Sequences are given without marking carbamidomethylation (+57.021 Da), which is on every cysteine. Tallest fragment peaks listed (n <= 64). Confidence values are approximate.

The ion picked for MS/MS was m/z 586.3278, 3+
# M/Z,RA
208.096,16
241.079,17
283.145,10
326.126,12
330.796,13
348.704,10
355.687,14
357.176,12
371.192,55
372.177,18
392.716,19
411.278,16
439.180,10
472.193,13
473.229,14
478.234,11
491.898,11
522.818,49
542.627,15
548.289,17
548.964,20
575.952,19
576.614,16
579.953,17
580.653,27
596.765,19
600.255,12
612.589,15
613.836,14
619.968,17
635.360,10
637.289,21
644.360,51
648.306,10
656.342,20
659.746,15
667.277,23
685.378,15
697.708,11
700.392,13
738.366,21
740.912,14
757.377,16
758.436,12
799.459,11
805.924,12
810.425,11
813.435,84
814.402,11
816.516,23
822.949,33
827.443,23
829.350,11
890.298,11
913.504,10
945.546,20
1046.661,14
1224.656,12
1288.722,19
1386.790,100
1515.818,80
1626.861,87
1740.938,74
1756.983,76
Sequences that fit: {"IQEVNEVEEIKVVTK": "almost certain"}
Chemical formula: C77H133N19O27
Calculated monoisotopic mass: 1755.9618 Da
Precursor error: -0.1 ppm
Bonds covered: 6 of 14
Taxon: Flavobacterium johnsoniae
Precursor neutral mass: 1755.962 Da
Residues the ladder does not order: I1-Q2, N5-E6, V7-E8, E9-K11, V12-K15
Annotation:
m/z 357.18: internal-QEV
m/z 371.19: b3
m/z 372.18: internal-EEI
m/z 522.82: y9^2
m/z 580.65: precursor-NH3^3
m/z 635.36: y11-H2O^2
m/z 644.36: y11^2
m/z 656.34: b11^2
m/z 685.38: y12-NH3^2
m/z 813.44: y14-H2O^2
m/z 816.52: y7
m/z 1386.79: y12
m/z 1515.82: y13
m/z 1626.86: y14-NH3

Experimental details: Species: Flavobacterium johnsoniae. Experimental condition: medium: CYE medium. Digested with trypsin. The peptides were measured on timsTOF Pro.